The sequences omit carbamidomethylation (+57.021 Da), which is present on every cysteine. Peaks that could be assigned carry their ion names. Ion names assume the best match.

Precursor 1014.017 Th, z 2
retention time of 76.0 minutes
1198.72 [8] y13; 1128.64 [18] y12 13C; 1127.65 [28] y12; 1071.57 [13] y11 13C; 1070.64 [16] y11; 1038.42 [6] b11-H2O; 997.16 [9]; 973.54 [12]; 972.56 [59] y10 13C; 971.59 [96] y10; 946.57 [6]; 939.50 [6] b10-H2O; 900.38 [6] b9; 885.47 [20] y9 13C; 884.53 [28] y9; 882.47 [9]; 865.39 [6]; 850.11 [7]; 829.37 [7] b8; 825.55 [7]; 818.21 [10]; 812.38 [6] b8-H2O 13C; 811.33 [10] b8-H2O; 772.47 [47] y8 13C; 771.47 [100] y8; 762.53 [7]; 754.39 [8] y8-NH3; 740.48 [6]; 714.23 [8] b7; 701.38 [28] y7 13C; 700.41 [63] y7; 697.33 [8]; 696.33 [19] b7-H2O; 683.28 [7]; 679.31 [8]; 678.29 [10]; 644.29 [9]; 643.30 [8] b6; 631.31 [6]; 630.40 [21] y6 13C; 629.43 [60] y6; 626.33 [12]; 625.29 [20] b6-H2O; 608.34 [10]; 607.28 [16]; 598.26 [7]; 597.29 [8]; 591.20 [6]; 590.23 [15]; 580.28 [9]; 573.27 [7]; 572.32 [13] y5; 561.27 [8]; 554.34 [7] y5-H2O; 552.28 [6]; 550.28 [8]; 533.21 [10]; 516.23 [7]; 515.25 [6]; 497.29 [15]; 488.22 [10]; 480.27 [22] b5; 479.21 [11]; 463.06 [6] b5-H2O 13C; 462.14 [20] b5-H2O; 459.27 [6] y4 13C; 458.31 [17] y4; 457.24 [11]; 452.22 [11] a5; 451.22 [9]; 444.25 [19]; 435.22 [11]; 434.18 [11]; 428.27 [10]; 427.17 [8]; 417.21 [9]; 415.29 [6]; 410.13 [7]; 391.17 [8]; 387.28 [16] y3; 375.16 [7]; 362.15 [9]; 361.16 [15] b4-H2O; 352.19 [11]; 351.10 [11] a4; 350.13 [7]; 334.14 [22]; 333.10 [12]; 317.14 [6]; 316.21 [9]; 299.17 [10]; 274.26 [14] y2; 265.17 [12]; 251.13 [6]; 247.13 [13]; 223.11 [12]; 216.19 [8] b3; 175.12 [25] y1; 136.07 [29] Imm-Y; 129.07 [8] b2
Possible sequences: {"GASYTYADAGVSIAAGNALVR": "99%"}
Mods: none
Bond coverage: 18 of 20
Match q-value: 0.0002
Protein match: Phosphoribosylformylglycinamidine cyclo-ligase (purM, A0A7Y7URL1)
Location: 17-37
Order taken from the database: G1-A2, Y4-T5

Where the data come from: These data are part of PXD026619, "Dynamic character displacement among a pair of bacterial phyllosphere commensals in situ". Species in the dataset: Rhizobium sp. Leaf68 and Sphingomonas sp. Leaf257. Protein cleavage by trypsin. Mass spectrometer Orbitrap Fusion, fragmentation HCD. The fragment scans are low resolution (about ±0.5 m/z).